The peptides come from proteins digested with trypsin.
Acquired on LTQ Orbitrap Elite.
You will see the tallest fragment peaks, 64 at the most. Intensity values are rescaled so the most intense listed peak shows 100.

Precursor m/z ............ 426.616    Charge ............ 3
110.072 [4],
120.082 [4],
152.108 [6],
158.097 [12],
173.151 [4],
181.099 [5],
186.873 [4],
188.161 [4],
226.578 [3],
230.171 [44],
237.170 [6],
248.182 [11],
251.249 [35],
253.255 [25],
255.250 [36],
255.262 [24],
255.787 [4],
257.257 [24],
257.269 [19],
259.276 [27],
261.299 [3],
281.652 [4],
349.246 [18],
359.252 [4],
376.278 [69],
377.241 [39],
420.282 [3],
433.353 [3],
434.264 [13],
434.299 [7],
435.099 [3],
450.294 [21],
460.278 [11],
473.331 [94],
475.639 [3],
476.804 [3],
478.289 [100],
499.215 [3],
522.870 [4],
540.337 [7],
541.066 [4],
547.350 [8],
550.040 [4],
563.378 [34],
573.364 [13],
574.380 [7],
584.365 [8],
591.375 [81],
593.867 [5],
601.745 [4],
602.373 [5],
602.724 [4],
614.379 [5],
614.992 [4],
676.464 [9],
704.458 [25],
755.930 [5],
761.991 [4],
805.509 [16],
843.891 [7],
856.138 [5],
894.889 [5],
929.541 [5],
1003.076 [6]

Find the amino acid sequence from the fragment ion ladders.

From precursor m/z 426.616 and charge 3+, the neutral mass comes to 1276.826 Da.

y series, C-terminal residue first, counted from water plus a proton (19.018):
y1 376.278: +357.260 = K(+229.16)
y2 473.331: +97.053 = P
y3 574.380: +101.049 = T
From the final y ion to the whole peptide (MH+): 703.45 = a gap of unknown composition

The b-ion series, read from the N-terminus, with a start of 1.007 (one proton):
b1 377.241: +376.234 = F with the terminal +229.16
b2 478.289: +101.048 = T
b3 591.375: +113.086 = L/I
b4 704.458: +113.083 = L/I
b5 805.509: +101.051 = T
Gap from the last b ion to MH+ - H2O: 454.31 = a gap that fits K(+229.16) + P (order open)

Spectrum assigned to (+229.16)-FTLLTPK(+229.16) (calc. 1276.816 Da). Telling L from I takes more than these masses.

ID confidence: highly likely
Fragment matches: 120.082 is immonium F, 230.171 is intact tag, 237.170 is y(2)^2, 349.246 is a(1), 359.252 is y(1)-NH3, 376.278 is y(1), 377.241 is b(1), 450.294 is a(2), 460.278 is b(2)-H2O, 473.331 is y(2), 478.289 is b(2), 563.378 is a(3), 573.364 is b(3)-H2O, 574.380 is y(3), 591.375 is b(3), 676.464 is a(4), 704.458 is b(4), 805.509 is b(5)